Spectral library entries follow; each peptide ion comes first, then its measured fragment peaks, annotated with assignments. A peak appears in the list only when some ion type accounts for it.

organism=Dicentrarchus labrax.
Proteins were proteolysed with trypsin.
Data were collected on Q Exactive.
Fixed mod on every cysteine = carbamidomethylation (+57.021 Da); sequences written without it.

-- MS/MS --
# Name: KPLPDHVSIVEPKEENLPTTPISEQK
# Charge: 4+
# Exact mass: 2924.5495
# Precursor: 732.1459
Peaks
201.12 (17) internal SI
211.14 (13) internal PL
226.16 (18) b2
228.13 (7) internal NL
229.12 (16) internal VE
258.14 (15) y2-NH3
275.17 (10) y2
321.23 (12) b3-H2O
339.24 (12) b3
344.69 (17) b6²⁺
345.14 (8) internal SEQ
351.19 (8) y6²⁺
427.22 (8) internal PISE
428.74 (8) b8-H2O²⁺
429.24 (8) b8-H2O²⁺ isotope
437.74 (18) b8²⁺
491.25 (36) y4
543.82 (10) b10²⁺
551.32 (16) b5
598.28 (14) internal PKEEN
608.34 (10) b11²⁺
608.84 (12) b11²⁺ isotope
683.37 (10) y6-H2O
688.38 (28) b6
701.38 (100) y6
711.37 (37) internal PKEENL
787.44 (8) b7
802.43 (30) y7
855.95 (7) y15²⁺
874.48 (8) b8
903.48 (22) y8
906.98 (14) b16²⁺
955.01 (9) b17-NH3²⁺
963.52 (11) b17²⁺
982.52 (14) y9-H2O
987.56 (12) b9
1000.53 (75) y9
1086.63 (9) b10
1215.67 (32) b11
Match confidence: 0.99

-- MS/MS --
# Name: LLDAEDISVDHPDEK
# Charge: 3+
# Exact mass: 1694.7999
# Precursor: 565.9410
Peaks
129.10 (30) y1-H2O
130.09 (10) y1-NH3
147.11 (10) y1
159.08 (34) internal DA-CO
173.09 (5) internal AE-CO
173.13 (9) internal IS-CO
183.08 (5) internal AE-H2O
183.11 (6) internal IS-H2O
187.07 (40) internal DA
199.18 (100) a2
201.09 (9) internal AE
201.12 (16) internal IS
213.09 (5) internal PD
227.07 (6) internal ED-H2O
227.18 (20) b2
229.12 (16) internal LD
245.08 (20) internal ED
258.14 (26) y2-H2O
276.15 (22) y2
298.10 (5) internal DAE-H2O
300.15 (5) internal LDA
316.11 (26) internal DAE
342.13 (5) internal PDE
342.20 (7) b3
391.18 (6) y3
431.14 (32) internal DAED
439.19 (9) internal SVDH
488.24 (45) y4
577.77 (4) y10²⁺
607.28 (6) y5-H2O
625.29 (28) y5
740.32 (19) y6
839.39 (14) y7
908.41 (7) y8-H2O
926.42 (58) y8
1039.51 (17) y9
1154.53 (18) y10
Match confidence: 0.99

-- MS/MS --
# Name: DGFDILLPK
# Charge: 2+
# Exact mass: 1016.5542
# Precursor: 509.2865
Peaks
84.08 (12) imm. K-NH3
86.10 (58) imm. L/I
88.04 (10) a1
101.11 (3) imm. K
120.08 (100) imm. F
129.10 (15) y1-H2O
130.09 (5) y1-NH3
145.06 (8) a2
147.11 (15) y1
173.06 (7) b2
177.10 (5) internal GF-CO
183.15 (3) internal LP-CO
199.18 (3) internal IL-CO
201.12 (6) internal DI-CO
205.10 (2) internal GF
211.14 (2) internal LP
226.15 (15) y2-H2O
227.18 (5) internal IL
229.12 (10) internal DI
235.11 (2) internal FD-CO
244.17 (62) y2
263.10 (5) internal FD
320.12 (4) b3
342.20 (13) internal DIL
357.25 (9) y3
376.19 (3) internal FDI
435.15 (7) b4
470.33 (7) y4
489.27 (3) internal FDIL
548.23 (3) b5
583.42 (6) y5
698.44 (12) y6
Match confidence: 0.99